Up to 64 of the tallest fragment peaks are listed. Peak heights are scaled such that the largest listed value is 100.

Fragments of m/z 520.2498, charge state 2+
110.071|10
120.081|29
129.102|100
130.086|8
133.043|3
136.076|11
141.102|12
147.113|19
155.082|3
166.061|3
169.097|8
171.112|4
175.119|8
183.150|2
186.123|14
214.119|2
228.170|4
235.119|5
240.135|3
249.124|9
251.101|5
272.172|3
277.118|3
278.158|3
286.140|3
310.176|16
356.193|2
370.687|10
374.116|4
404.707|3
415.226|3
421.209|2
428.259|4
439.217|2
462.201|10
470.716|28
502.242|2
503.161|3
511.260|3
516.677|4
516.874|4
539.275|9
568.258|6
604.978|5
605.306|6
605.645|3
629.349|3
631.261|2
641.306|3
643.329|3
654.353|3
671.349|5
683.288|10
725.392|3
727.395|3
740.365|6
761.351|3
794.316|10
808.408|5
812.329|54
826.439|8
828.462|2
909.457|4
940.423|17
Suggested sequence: VKEDEEYK
Assignment confidence: high
Formula: C45H70N10O18
Calculated mass: 1038.4870 Da
Error: -1.8 ppm
Backbone bonds with an ion: 7 of 7
Cleavage: one end was not made by the enzyme
Fragment assignments: {"129.102": "y1-H2O", "130.086": "y1-NH3", "136.076": "imm(Y)", "147.113": "y1", "228.170": "b2", "310.176": "y2", "374.116": "internal EDE", "421.209": "y3-H2O", "439.217": "y3", "462.201": "y7-NH3++", "470.716": "y7++", "503.161": "internal EDEE", "568.258": "y4", "683.288": "y5", "794.316": "y6-H2O", "812.329": "y6", "940.423": "y7"}

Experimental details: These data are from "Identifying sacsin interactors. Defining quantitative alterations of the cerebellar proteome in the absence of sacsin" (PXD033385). Species in the dataset: Homo sapiens and Mus musculus. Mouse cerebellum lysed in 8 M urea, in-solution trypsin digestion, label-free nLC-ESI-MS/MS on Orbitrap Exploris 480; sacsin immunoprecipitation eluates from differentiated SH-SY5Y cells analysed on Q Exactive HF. Conditions of this sample: strain: C57BL/6; material: cerebellum; genotype: wild type; extract: whole tissue lysate (8 M urea); method: Orbitrap Exploris 480. Proteins were subjected to digestion with trypsin. Precursor fragmentation: HCD.